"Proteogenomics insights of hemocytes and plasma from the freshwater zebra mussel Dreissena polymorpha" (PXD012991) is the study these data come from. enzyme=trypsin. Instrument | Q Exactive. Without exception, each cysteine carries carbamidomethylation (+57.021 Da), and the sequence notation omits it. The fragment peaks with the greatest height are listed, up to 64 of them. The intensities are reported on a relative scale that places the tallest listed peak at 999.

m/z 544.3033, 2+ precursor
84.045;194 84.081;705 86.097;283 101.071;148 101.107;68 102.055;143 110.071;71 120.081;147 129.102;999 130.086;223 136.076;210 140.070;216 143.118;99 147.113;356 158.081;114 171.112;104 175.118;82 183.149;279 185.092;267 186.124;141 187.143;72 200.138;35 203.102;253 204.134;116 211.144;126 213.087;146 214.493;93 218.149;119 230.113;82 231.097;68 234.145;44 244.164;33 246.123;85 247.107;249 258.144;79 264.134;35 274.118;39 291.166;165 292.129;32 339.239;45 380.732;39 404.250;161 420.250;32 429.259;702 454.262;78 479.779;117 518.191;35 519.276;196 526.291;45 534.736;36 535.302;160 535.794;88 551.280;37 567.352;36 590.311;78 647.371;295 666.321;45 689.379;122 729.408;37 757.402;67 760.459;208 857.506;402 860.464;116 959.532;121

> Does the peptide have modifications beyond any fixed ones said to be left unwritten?
None to report.

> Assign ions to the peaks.
147.113 -> y1 +K; 204.134 -> y2 +G; 291.166 -> y3 +S; 404.250 -> y4 +I; 519.276 -> y5 +D; 647.371 -> y6 +K; 760.459 -> y7 +L; 380.732 -> y7 2+; 857.506 -> y8 +P; 429.259 -> y8 2+; 479.779 -> y9 2+ +T; 231.097 -> b2 +ET; 129.102 -> y1-H2O; 130.086 -> y1-NH3; 186.124 -> y2-H2O; 420.250 -> y8-H2O 2+; 213.087 -> b2-H2O; 102.055 -> a1; 203.102 -> a2; 535.302 -> precursor-H2O 2+; 535.794 -> precursor-NH3 2+; 183.149 -> int PL-CO; 211.144 -> int PL; 258.144 -> int ISG; 339.239 -> int PLK; 454.262 -> int PLKD; 567.352 -> int PLKDI; 84.045 -> imm(E-H2O); 84.081 -> imm(K-NH3); 86.097 -> imm(L/I); 101.107 -> imm(K)

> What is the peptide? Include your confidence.
ETPLKDISGK (99%)

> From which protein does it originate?
Uncharacterized protein (DPMN_114153, A0A9D4KIX5), residues 96 to 105; number of other genes with the same peptide: 1.